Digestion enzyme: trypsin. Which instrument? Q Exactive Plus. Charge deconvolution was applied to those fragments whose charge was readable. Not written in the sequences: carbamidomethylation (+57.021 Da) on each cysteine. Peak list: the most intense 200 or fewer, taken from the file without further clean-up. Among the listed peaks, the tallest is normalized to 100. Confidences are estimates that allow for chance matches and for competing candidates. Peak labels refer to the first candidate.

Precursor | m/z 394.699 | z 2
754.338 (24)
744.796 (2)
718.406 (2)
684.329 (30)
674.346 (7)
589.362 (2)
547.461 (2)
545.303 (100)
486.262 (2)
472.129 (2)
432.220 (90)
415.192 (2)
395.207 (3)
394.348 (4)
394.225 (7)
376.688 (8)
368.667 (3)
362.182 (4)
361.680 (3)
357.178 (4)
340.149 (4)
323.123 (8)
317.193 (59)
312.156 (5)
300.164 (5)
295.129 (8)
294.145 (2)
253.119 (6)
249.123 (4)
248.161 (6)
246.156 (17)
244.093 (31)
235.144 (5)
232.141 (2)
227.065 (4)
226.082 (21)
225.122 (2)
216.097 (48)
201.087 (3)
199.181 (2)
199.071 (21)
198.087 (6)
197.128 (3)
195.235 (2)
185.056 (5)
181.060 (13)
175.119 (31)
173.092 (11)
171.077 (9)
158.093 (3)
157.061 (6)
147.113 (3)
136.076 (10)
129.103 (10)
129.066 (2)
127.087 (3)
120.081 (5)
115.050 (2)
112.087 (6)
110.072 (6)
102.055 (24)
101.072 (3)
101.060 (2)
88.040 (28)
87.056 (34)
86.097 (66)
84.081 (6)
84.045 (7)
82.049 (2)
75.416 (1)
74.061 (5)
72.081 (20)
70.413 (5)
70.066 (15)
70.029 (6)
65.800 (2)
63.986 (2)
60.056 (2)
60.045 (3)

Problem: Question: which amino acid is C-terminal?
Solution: Arginine (R)

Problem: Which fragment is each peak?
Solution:
- y1 +R, 175.119
- y2 +A, 246.156
- y3 +A, 317.193
- y4 +D, 432.220
- y5 +L, 545.303
- y6 +E, 674.346
- b2 +NE, 244.093
- b3 +L, 357.178
- y1-NH3, 158.093
- y3-NH3, 300.164
- y4-NH3, 415.192
- b2-H2O, 226.082
- b2-NH3, 227.065
- b3-NH3, 340.149
- a1, 87.056
- a2, 216.097
- Imm-E-H2O, 84.045
- Imm-L/I, 86.097
- Imm-D, 88.040
- Imm-E, 102.055
- Imm-R-NH3, 112.087

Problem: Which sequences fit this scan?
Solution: NELDAAR
Est. probability: 99%